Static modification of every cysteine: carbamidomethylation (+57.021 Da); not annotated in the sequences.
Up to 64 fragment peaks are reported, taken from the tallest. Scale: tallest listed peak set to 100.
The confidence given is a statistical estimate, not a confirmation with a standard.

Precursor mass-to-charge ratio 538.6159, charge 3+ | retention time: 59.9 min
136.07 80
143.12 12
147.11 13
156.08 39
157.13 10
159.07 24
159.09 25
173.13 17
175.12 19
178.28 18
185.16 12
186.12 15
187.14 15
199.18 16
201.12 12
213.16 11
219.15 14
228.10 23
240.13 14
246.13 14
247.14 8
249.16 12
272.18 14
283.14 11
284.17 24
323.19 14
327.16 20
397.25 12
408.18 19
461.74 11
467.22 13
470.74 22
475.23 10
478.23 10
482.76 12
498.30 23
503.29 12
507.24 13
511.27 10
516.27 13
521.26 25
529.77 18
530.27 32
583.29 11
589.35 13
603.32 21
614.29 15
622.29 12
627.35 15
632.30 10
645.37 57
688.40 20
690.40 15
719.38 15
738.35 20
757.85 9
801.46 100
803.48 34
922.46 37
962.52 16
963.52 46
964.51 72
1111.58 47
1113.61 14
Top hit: GTSGTVFYGVFTLHK - 99%
Intensity explained: 41% | Bonds covered: 9 of 14 | Observed mass: 1612.826 Da
Ions assigned: 801.46 y(7), 136.07 imm. Y, 964.51 y(8), 645.37 y(5), 1111.58 y(9), 159.07 b(2), 284.17 y(2), 228.10 b(3)-H2O, 498.30 y(4), 719.38 y(13)-H2O++, 627.35 y(5)-H2O, 323.19 y(5)++, 147.11 y(1), 467.22 int VFYG, 397.25 y(3), 482.76 y(8)++, 632.30 b(7)-H2O

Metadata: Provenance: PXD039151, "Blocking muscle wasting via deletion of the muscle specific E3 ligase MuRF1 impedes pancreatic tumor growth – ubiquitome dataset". Taxon: Mus musculus. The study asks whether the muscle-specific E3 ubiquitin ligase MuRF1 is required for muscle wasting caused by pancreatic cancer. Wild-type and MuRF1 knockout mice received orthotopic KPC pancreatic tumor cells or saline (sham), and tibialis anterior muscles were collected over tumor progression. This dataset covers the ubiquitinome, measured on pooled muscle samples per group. Sample details: material: tibialis anterior muscle (pooled); extract: diGly (K-ε-GG) ubiquitin remnant peptide enrichment. Protease: trypsin. The spectra come from Orbitrap Fusion Lumos, and fragmentation was by HCD.